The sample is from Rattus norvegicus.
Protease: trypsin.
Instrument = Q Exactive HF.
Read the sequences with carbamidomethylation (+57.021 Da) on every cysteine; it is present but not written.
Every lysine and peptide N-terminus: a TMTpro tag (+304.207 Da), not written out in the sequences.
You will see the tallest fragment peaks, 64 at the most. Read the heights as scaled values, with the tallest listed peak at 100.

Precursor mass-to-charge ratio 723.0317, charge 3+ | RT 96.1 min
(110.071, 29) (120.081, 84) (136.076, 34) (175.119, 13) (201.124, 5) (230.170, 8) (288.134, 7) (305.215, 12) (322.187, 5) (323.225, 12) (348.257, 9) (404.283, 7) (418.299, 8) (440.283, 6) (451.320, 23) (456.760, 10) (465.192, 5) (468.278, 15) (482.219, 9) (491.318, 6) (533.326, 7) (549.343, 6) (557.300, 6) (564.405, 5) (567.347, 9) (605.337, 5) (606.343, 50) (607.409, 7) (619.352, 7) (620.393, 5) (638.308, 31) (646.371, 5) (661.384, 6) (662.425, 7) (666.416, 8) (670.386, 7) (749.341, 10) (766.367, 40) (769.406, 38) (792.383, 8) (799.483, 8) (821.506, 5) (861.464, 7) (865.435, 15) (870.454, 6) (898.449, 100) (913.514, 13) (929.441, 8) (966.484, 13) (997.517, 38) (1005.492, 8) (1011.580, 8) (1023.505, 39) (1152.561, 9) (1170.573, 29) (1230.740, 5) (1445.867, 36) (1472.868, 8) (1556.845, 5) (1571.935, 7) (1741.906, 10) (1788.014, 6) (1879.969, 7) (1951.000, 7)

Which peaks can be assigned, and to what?
175.119: y1
322.187: y2
482.219: y3
638.308: y5
766.367: y6
865.435: y7
966.484: y8
1023.505: y9
1170.573: y10
491.318: b2
606.343: b3
769.406: b4
898.449: b5
997.517: b6
465.192: y3-NH3
749.341: y6-NH3
1005.492: y9-H2O
1152.561: y10-H2O
870.454: a5
201.124: internal TV
120.081: immonium F
136.076: immonium Y
305.215: tag ion

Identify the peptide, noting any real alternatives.
SVDYEVFGTVQGVCFR, 99%